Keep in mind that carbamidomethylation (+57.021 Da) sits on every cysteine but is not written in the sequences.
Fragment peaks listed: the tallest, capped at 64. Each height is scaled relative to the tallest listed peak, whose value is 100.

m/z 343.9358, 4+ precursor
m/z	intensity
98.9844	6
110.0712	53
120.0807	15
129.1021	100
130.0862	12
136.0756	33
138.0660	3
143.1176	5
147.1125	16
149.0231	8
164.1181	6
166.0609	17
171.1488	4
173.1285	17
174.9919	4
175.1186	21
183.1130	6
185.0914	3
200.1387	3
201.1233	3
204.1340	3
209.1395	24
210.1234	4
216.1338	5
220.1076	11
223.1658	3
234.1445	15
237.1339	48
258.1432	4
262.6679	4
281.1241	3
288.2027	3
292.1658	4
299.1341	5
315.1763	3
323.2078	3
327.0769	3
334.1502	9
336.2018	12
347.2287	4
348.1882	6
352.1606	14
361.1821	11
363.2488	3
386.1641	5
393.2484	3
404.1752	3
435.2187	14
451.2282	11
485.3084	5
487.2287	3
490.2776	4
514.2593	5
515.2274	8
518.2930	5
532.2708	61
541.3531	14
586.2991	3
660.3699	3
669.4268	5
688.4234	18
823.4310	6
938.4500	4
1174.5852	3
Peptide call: VVHVDYKPSNSK
Match confidence: almost certain
Mods: none | Theoretical neutral mass: 1371.7147 Da | Share of listed intensity explained: 55% | Cleavages seen: 10 of 11 | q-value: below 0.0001 | Order not fixed by the main ion series: none
Ion assignments:
147.11	y1
234.14	y2
348.19	y3
435.22	y4
532.27	y5
660.37	y6
823.43	y7
938.45	y8
1174.59	y10
336.20	b3
129.10	y1-H2O
130.09	y1-NH3
216.13	y2-H2O
514.26	y5-H2O
171.15	a2
281.12	int(PSN-H2O)
299.13	int(PSN)
352.16	int(HVD)
386.16	int(PSNS)
451.23	int(VHVD)
515.23	int(HVDY)
110.07	immonium H
136.08	immonium Y

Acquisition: Sample: Schistosoma mansoni. Digested with trypsin.